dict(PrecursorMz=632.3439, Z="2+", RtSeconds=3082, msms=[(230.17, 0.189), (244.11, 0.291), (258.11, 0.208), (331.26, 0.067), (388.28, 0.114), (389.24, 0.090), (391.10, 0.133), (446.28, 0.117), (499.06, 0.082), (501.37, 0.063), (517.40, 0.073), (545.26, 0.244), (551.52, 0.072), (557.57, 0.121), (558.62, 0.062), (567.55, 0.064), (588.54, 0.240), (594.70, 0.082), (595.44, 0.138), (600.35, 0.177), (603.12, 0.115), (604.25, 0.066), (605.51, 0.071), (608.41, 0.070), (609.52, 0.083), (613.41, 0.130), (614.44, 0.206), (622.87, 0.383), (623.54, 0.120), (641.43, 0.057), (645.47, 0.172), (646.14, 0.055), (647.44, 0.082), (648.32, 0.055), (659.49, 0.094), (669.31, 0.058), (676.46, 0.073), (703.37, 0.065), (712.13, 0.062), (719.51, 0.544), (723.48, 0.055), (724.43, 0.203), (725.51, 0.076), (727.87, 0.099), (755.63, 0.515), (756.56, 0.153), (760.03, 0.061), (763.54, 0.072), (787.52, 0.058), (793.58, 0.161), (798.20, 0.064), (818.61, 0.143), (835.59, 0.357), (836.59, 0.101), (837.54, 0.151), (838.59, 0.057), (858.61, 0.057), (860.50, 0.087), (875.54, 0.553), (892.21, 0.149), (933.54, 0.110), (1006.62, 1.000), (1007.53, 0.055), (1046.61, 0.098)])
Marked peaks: 331.26 is y3+, 388.28 is y4+, 501.37 is y5+, 588.54 is y6+, 719.51 is y7+, 818.61 is y8+, 875.54 is y9+, 1006.62 is y10+, 258.11 is b2+, 446.28 is b4+, 545.26 is b5+, 676.46 is b6+, 763.54 is b7+, 933.54 is b9+, 1046.61 is b10+, 230.17 is a2+, 517.40 is a5+, 622.87 is precursor-H2O++, 1007.53 is y10+ M+1
Plausible peptides:
1. [+57.0215]-SIMGVMSLGIAK 55%
2. something unlisted 45%
Observed mass: 1262.673 Da

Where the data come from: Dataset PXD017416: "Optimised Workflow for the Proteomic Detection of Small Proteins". The sample originates from Bacillus subtilis subsp. subtilis str. 168. Recorded for this sample: strain: 168 trp+; material: cells (intracellular proteins); extract: Lys-C digest; method: LTQ Orbitrap Elite, CID. Precursor fragmentation: CID. Fragments were measured at unit resolution, so match them within 0.5 m/z.